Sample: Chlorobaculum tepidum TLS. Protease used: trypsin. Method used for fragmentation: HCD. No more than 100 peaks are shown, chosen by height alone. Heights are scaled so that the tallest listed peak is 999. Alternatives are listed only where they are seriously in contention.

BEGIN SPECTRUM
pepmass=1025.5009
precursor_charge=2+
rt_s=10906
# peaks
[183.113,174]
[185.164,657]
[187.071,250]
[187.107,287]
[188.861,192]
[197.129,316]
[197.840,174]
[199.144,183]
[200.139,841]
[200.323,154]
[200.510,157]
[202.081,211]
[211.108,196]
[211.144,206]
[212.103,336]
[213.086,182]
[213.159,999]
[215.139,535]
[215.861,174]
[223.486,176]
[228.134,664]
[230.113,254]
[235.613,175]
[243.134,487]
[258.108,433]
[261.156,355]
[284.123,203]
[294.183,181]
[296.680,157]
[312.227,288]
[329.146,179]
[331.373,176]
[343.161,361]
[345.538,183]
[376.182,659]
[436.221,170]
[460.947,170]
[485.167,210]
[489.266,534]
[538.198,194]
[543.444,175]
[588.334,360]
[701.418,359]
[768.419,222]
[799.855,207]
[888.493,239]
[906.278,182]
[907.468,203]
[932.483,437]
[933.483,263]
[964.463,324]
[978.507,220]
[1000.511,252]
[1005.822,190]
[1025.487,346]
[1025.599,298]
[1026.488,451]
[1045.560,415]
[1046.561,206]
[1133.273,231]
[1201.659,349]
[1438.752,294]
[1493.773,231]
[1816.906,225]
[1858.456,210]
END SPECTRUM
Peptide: N(deam)AAATQFGSGWAWLVLDGGK
Assignment confidence: 90%
PTMs: deamidation on N1
Molecular formula: C94H136N24O28
Intensity explained: 22%
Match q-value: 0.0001
Protein match: Superoxide dismutase (sodB, Q8KD44)
Position in protein: 118-137
Organism: Chlorobaculum tepidum
Measured neutral mass: 2048.987 Da
Ions assigned:
* 187.071 = b2
* 187.107 = y2-NH3
* 202.081 = internal GSG
* 230.113 = a3
* 258.108 = b3
* 261.156 = y3
* 329.146 = b4
* 343.161 = internal LDGG
* 376.182 = y4
* 489.266 = y5
* 588.334 = y6
* 701.418 = y7